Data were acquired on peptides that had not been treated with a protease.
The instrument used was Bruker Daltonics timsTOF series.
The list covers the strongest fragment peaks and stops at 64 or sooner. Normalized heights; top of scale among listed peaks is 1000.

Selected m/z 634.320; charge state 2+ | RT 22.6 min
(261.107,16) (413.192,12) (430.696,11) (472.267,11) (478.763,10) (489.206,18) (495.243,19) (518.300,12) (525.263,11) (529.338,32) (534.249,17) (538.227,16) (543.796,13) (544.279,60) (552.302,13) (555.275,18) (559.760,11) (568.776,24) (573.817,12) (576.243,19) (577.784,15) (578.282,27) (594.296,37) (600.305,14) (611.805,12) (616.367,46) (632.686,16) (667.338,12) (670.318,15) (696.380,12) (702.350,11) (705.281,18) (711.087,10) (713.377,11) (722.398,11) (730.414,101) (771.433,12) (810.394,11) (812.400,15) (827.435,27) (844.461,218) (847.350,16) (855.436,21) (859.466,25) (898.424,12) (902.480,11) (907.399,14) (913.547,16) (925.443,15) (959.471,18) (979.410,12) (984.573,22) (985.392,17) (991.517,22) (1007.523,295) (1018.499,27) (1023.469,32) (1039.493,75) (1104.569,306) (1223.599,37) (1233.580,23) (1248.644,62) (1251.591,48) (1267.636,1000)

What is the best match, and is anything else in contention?
YPYNNSQRLL [very strong, 99%]

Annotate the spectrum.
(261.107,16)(unknown) (413.192,12)(unknown) (430.696,11)(unknown) (472.267,11)(unknown) (478.763,10)(unknown) (489.206,18)(int(PYNN)) (495.243,19)(unknown) (518.300,12)(unknown) (525.263,11)(unknown) (529.338,32)(y4) (534.249,17)(unknown) (538.227,16)(b4) (543.796,13)(y9-H2O++) (544.279,60)(y9-NH3++) (552.302,13)(unknown) (555.275,18)(unknown) (559.760,11)(b9-H2O++) (568.776,24)(b9++) (573.817,12)(unknown) (576.243,19)(int(PYNNS)) (577.784,15)(unknown) (578.282,27)(unknown) (594.296,37)(unknown) (600.305,14)(unknown) (611.805,12)(unknown) (616.367,46)(y5) (632.686,16)(unknown) (667.338,12)(unknown) (670.318,15)(unknown) (696.380,12)(unknown) (702.350,11)(unknown) (705.281,18)(unknown) (711.087,10)(unknown) (713.377,11)(y6-NH3) (722.398,11)(unknown) (730.414,101)(y6) (771.433,12)(unknown) (810.394,11)(unknown) (812.400,15)(unknown) (827.435,27)(y7-NH3) (844.461,218)(y7) (847.350,16)(unknown) (855.436,21)(unknown) (859.466,25)(unknown) (898.424,12)(unknown) (902.480,11)(unknown) (907.399,14)(unknown) (913.547,16)(unknown) (925.443,15)(unknown) (959.471,18)(unknown) (979.410,12)(unknown) (984.573,22)(unknown) (985.392,17)(unknown) (991.517,22)(unknown) (1007.523,295)(y8) (1018.499,27)(unknown) (1023.469,32)(b8) (1039.493,75)(unknown) (1104.569,306)(y9) (1223.599,37)(unknown) (1233.580,23)(unknown) (1248.644,62)(unknown) (1251.591,48)(unknown) (1267.636,1000)(prec)

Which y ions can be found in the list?
y4, y5, y6, y7, y8 and y9.

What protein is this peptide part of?
Pseudokinase FAM20A (FAM20A, Q96MK3), residues 385 to 394.

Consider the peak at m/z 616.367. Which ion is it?
The ion y5 accounts for m/z 616.367: the last 5 residues (SQRLL), charge 1+.

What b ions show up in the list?
b4, b8 and b9.